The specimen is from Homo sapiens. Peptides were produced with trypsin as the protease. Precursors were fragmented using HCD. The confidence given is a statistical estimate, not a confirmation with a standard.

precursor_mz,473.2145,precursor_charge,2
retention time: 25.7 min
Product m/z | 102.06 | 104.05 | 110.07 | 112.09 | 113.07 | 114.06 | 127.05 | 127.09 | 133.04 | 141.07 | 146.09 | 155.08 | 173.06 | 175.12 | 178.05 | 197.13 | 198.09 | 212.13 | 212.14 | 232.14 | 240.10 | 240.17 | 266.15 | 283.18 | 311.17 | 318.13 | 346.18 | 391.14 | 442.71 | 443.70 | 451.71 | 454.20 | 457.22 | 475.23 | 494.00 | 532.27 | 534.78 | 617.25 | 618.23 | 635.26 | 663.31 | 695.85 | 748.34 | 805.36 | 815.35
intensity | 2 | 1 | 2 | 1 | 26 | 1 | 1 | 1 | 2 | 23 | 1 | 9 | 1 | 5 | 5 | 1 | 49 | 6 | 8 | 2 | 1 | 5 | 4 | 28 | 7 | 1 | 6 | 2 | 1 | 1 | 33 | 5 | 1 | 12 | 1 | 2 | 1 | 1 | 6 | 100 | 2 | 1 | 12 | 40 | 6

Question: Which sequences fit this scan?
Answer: (carb)-PGIC(cam)ENGR [almost certain]

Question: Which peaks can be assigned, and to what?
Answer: 635.26 (y5); 198.09 (b2); 805.36 (y7); 283.18 (a3); 113.07 (a1); 141.07 (b1); 475.23 (y4); 748.34 (y6); 311.17 (b3); 346.18 (y3); 618.23 (y5-NH3); 175.12 (y1); 232.14 (y2); 102.06 (imm E); 133.04 (imm C(cam)); 617.25 (y5-H2O); 457.22 (y4-H2O); 112.09 (imm R-NH3); 318.13 (y5++)